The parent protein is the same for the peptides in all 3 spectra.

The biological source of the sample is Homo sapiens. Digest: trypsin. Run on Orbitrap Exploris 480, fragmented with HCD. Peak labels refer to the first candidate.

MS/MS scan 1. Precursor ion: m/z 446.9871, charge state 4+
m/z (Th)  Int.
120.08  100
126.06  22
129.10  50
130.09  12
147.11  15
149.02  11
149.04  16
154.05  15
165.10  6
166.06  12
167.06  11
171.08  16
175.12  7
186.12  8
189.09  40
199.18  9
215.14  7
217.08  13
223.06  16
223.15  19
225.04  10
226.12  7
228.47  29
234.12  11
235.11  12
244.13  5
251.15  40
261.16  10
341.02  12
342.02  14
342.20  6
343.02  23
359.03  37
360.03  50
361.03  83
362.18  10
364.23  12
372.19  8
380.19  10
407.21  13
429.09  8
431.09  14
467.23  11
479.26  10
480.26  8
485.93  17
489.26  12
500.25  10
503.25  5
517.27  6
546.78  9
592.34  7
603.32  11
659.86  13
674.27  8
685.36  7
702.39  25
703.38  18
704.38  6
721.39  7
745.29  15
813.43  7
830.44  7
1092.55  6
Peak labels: y1+ at 147.11; y2+ at 261.16; y4+ at 517.27; y6+ at 702.39; y7+ at 830.44; y8++ at 489.26; y9+ at 1092.55; y9++ at 546.78; y10++ at 603.32; y11++ at 659.86; y12+++ at 485.93; b2+ at 217.08; b4+ at 467.23; y1-H2O+ at 129.10; y1-NH3+ at 130.09; y2-NH3+ at 244.13; y3-NH3+ at 372.19; y4-NH3+ at 500.25; y6-NH3+ at 685.36; y7-NH3+ at 813.43; y7-NH3++ at 407.21; a2+ at 189.09; int LLD at 342.20; int ELH-H2O at 362.18; int LHL at 364.23; int ELH at 380.19; int HLLD at 479.26; immonium F at 120.08
First choice: SELHLLDFQGKQQNK
Confidence in the match: very high, 99%

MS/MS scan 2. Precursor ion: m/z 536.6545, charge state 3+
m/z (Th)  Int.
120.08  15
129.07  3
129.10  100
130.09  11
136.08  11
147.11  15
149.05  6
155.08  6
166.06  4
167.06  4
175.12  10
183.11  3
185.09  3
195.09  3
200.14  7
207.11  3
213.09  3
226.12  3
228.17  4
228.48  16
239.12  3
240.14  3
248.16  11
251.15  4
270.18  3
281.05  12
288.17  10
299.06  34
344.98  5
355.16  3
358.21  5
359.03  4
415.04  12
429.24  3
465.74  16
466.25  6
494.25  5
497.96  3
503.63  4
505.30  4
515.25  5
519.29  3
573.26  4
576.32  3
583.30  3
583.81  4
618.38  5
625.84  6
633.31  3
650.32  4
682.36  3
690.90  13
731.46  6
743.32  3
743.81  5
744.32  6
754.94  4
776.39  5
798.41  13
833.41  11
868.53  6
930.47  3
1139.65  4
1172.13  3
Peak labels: y1+ at 147.11; y2+ at 248.16; y4+ at 505.30; y5+ at 618.38; y6+ at 731.46; y7+ at 868.53; y10+ at 1139.65; y12++ at 690.90; y13++ at 754.94; y13+++ at 503.63; b2+ at 228.17; y1-H2O+ at 129.10; y1-NH3+ at 130.09; y11-NH3++ at 625.84
First choice: VKLQDGVHIIKETK
Confidence in the match: very high, 99%

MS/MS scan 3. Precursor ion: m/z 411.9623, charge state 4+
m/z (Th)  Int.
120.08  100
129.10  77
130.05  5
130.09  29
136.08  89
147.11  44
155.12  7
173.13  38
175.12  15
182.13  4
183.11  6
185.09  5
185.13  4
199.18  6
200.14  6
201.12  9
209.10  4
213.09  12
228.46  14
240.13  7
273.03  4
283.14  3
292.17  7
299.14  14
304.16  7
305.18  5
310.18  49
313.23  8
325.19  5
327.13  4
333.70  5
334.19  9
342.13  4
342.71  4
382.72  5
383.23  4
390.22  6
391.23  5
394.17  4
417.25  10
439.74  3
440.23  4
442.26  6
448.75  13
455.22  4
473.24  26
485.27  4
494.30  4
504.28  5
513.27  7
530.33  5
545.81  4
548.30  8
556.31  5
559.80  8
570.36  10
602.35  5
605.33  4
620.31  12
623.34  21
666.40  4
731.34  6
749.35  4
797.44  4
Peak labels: y1+ at 147.11; y2+ at 310.18; y3+ at 473.24; y4+ at 620.31; y5+ at 749.35; b2+ at 200.14; b3+ at 313.23; b4+ at 442.26; b5+ at 570.36; b6++ at 342.71; b7++ at 391.23; b8++ at 448.75; b9++ at 513.27; y1-H2O+ at 129.10; y1-NH3+ at 130.09; y2-H2O+ at 292.17; y5-H2O+ at 731.34; b2-H2O+ at 182.13; b2-NH3+ at 183.11; b6-H2O+ at 666.40; b6-H2O++ at 333.70; b6-NH3++ at 334.19; b7-NH3++ at 382.72; b8-H2O++ at 439.74; b8-NH3++ at 440.23; int PD-CO at 185.09; int AL at 185.13; int PD at 213.09; int YY-CO at 299.14; int YY at 327.13; int PDE at 342.13; int KNPD at 455.22; int LEKN at 485.27; immonium F at 120.08; immonium Y at 136.08
First choice: KALEKNPDEFYYK
Confidence in the match: very high, 99%

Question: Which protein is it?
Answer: Probable U3 small nucleolar RNA-associated protein 11 (UTP11, Q9Y3A2).

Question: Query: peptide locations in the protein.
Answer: KALEKNPDEFYYK (57-69), VKLQDGVHIIKETK (73-86), SELHLLDFQGKQQNK (121-135).

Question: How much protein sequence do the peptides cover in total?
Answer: Covered: 42 of 253 residues = 17%.